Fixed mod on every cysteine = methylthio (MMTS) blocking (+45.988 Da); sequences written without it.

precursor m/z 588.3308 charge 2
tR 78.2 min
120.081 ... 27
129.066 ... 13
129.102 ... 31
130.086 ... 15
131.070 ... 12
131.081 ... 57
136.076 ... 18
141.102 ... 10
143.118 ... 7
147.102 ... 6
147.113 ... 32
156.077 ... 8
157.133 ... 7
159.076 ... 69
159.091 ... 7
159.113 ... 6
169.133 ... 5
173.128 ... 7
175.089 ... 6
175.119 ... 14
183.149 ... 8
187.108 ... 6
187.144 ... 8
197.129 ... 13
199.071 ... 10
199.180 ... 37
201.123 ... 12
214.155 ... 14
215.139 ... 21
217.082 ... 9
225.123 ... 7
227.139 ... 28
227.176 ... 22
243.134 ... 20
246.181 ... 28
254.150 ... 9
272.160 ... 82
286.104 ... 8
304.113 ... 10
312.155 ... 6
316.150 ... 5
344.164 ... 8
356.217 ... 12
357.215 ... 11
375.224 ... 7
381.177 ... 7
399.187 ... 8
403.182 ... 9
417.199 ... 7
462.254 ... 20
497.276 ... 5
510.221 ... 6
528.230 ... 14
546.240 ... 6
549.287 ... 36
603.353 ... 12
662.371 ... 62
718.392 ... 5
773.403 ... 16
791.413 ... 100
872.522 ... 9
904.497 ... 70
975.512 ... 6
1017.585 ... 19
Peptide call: SALLELSSEVK (prob. 0.99)
Modifications: none | Error: +2.1 ppm | Share of listed intensity explained: 73% | Bonds covered: 9 of 10
Fragment ions:
791.413 y7
272.160 b3
904.497 y8
159.076 b2
662.371 y6
131.081 a2
199.180 LL-CO internal
549.287 y5
147.113 y1
129.102 y1-H2O
246.181 y2
227.176 LL internal
215.139 LE-CO internal
243.134 LE internal
462.254 y4
1017.585 y9
773.403 y7-H2O
130.086 y1-NH3
356.217 LLE internal
201.123 LS internal
357.215 y3-H2O
304.113 SSE internal
199.071 SE-H2O internal
403.182 SSEV internal
254.150 b3-H2O
217.082 SE internal
286.104 SSE-H2O internal
173.128 LS-CO internal
375.224 y3
417.199 ELSS internal
225.123 LE-H2O internal
316.150 SEV internal

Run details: Sample: Marchantia polymorpha. Protease used: trypsin. The fragmentation method was HCD, and the measurements were made on Orbitrap Exploris 480.